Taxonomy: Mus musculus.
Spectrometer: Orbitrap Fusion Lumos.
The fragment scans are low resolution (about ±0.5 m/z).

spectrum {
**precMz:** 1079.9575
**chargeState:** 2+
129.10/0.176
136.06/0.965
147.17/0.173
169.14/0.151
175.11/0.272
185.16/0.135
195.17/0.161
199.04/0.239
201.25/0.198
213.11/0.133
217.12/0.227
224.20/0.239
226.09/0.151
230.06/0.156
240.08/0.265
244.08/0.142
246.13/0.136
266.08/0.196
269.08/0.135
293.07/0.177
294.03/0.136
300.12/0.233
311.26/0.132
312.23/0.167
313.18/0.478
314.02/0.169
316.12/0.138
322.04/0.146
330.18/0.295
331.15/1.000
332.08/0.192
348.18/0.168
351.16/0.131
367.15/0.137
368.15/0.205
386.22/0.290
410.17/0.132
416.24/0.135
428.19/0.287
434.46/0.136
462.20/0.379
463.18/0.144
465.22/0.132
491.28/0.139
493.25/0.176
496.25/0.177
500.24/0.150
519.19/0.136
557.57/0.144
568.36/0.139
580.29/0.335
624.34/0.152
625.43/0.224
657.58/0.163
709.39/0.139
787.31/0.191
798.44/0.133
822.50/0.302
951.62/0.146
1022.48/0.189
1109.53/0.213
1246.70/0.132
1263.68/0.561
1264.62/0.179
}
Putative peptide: DTNMIPGS[Phospho]PGSAELESGFNR
Reliability: very strong, 99%
Modified residues: phosphorylation on S8
Elemental formula: C86H136N25O36PS
Monoisotopic mass: 2157.9038 Da
Taxon: Mus musculus
Precursor neutral mass: 2157.900 Da
Residues whose order the peaks leave open: D1-T2, I5-S8, P9-G10, G17-N19
Annotated peaks: {"y1": 175.11, "b2-H2O": 199.04, "b2": 217.12, "b3-H2O": 313.18, "b3": 331.15, "b4": 462.20, "b4 isotope": 463.18, "y4": 493.25, "y5": 580.29, "y6": 709.39, "b8-H3PO4": 798.44, "y7": 822.50, "y8": 951.62, "y9": 1022.48, "y10": 1109.53, "y12": 1263.68, "y12 isotope": 1264.62}